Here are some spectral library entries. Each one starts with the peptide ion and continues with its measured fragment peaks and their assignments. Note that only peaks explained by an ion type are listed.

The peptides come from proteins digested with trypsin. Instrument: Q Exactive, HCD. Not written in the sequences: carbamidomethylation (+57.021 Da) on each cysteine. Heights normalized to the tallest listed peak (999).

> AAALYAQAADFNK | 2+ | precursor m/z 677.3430
101.071	122	Q immonium
115.087	147	a2
120.081	263	F immonium
129.102	377	y1-H2O
136.075	605	Y immonium
143.081	502	b2
147.112	181	y1
200.102	91	internal-AQ
214.118	999	b3
235.106	177	internal-YA
261.155	155	y2
271.140	115	internal-AQA
299.206	290	a4
327.202	167	b4
408.224	189	y3
434.201	117	internal-YAQA
523.250	155	y4
594.289	196	y5
665.322	265	y6
776.355	143	y7-NH3
793.380	120	y7
864.417	500	y8
1027.490	430	y9
1140.571	106	y10
Confidence: secure

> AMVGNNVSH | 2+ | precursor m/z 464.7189
72.081	533	V immonium
87.056	59	N immonium
104.053	84	M immonium
110.071	80	H immonium
129.102	144	internal-VG-CO
156.076	317	y1
157.097	90	internal-VG
175.090	999	a2
203.084	622	b2
225.098	81	y2-H2O
243.108	494	y2
286.114	67	internal-GNN
302.153	63	b3
342.177	62	y3
363.676	50	y7(2+)
385.182	75	internal-VGNN
570.263	79	y5
610.259	76	y6-NH3
627.283	485	y6
709.331	38	y7-NH3
726.351	391	y7
Confidence: secure

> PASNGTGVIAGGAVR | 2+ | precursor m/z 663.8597
141.102	631	a2
169.096	705	b2
175.118	688	y1
299.171	426	internal-IAGG
530.304	825	y6
643.388	789	y7
799.472	682	y9
957.559	531	y11
1158.601	999	y13
1229.650	517	y14
Confidence: secure